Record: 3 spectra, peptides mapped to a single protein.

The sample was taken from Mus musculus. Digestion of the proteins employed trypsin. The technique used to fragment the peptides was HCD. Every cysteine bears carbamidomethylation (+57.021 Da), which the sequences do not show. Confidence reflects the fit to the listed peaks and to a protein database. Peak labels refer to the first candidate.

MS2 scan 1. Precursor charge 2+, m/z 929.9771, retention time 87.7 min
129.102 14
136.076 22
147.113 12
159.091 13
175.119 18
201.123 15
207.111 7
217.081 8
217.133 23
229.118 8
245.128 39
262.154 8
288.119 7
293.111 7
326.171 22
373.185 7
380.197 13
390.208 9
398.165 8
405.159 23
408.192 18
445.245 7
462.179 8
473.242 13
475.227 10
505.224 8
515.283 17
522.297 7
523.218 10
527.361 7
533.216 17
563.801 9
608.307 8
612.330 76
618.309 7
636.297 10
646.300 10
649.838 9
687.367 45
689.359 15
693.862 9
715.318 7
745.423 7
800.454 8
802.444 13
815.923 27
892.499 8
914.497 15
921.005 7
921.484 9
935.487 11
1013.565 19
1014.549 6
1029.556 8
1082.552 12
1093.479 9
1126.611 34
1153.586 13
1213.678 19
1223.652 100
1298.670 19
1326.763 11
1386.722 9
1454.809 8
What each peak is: 1223.652 is y11; 612.330 is y11^2; 245.128 is y2-NH3; 1126.611 is y10; 815.923 is y14^2; 136.076 is immonium Y; 326.171 is b3; 408.192 is int PFY; 175.119 is y1; 515.283 is y9^2; 201.123 is a2; 473.242 is b4; 475.227 is b8-H2O^2; 636.297 is b5; 563.801 is y10^2; 390.208 is y4; 693.862 is y12^2; 1386.722 is y12; 262.154 is y2; 229.118 is b2; 1029.556 is y9; 608.307 is a5; 892.499 is y8; 445.245 is a4; 745.423 is y7; 373.185 is y4-NH3
Ranking:
#1 DLPFYPPHFILEGASR: 0.99

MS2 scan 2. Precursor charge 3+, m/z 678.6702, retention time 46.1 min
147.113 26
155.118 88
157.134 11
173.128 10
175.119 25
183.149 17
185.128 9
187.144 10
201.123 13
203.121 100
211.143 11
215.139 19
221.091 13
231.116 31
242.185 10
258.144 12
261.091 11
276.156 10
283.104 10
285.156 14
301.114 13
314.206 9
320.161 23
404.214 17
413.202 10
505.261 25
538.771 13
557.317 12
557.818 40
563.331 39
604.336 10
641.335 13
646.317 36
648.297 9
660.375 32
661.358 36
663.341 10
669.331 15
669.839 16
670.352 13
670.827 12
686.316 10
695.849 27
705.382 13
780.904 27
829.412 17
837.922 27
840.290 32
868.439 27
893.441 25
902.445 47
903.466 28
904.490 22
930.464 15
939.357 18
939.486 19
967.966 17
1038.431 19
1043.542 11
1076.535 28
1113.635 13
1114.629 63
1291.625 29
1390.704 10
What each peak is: 203.121 is a2; 902.445 is y17^2; 646.317 is y12^2; 231.116 is b2; 1291.625 is y12; 1076.535 is y10; 780.904 is y15^2; 695.849 is y13^2; 868.439 is y8; 837.922 is y16^2; 147.113 is y1; 893.441 is y17-H2O^2; 505.261 is y5; 829.412 is y16-NH3^2; 404.214 is y4; 967.966 is y18^2; 285.156 is int NGL; 705.382 is y7; 538.771 is y10^2; 201.123 is int TV; 301.114 is int ENG; 258.144 is y2-H2O; 261.091 is int ME; 276.156 is y2; 173.128 is int TV-CO; 1390.704 is y13; 283.104 is int ENG-H2O
Ranking:
#1 VMENGLVSQHAYTVTGAEK: 0.99

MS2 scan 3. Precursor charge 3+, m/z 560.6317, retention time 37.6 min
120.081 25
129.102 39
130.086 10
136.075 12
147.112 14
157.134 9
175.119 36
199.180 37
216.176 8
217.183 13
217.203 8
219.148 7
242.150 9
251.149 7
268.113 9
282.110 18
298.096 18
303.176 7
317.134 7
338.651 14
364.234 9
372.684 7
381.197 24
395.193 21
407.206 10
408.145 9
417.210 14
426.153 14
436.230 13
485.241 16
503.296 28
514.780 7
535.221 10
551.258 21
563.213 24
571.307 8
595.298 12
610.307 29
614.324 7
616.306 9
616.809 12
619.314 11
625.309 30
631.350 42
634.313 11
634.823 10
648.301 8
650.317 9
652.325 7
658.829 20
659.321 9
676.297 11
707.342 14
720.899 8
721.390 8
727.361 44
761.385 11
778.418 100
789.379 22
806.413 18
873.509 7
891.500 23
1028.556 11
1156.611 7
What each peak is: 778.418 is y6; 727.361 is y11^2; 631.350 is y5; 199.180 is a2; 175.119 is y1; 503.296 is y4; 120.081 is immonium F; 563.213 is int HCQH; 381.197 is y6-NH3^2; 891.500 is y7; 789.379 is b6; 395.193 is b6^2; 658.829 is y10^2; 298.096 is int HC; 485.241 is y11^3; 426.153 is int HCQ; 634.313 is b5-H2O; 761.385 is y6-NH3; 1028.556 is y8; 242.150 is int IQ; 650.317 is y10-NH3^2; 364.234 is b3; 1156.611 is y9; 303.176 is y2; 251.149 is int IH; 652.325 is b5; 514.780 is y8^2; 614.324 is y5-NH3
Ranking:
#1 LIHCQHIFQSIQR: 0.99

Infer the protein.
Calpain-13 (Capn13, Q3UW68).

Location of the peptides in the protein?
DLPFYPPHFILEGASR (65-80), VMENGLVSQHAYTVTGAEK (238-256), LIHCQHIFQSIQR (566-578).

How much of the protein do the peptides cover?
48/665 residues (7%).